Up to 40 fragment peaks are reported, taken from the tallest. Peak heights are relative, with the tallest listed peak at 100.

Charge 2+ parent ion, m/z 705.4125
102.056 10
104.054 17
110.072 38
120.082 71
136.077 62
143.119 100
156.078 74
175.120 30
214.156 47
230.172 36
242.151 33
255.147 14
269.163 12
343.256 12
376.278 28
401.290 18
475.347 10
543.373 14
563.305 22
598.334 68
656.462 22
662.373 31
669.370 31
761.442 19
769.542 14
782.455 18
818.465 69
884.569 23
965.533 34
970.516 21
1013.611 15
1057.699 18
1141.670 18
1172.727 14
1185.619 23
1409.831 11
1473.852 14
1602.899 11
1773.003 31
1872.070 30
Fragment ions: y1 156.078; immonium H 110.072; tag ion 230.172; b6 884.569; b4 656.462; b8 1141.670; b7 1013.611; b5 769.542; b3 543.373; b1 343.256; y2 269.163; parent 1409.831; immonium E 102.056
First choice: (tmt)-ILSLIDEQLH
Match probability: 50%
Alternatives: (tmt)-ILSLLDEQLH, 50%
Neutral mass: 1408.810 Da

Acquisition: Sample: Cupriavidus necator H16. Sample details: strain: H16; material: cells. The protease used was trypsin. Instrument of acquisition: Q Exactive. Where isotope peaks gave a fragment's charge, it was converted to its singly charged m/z.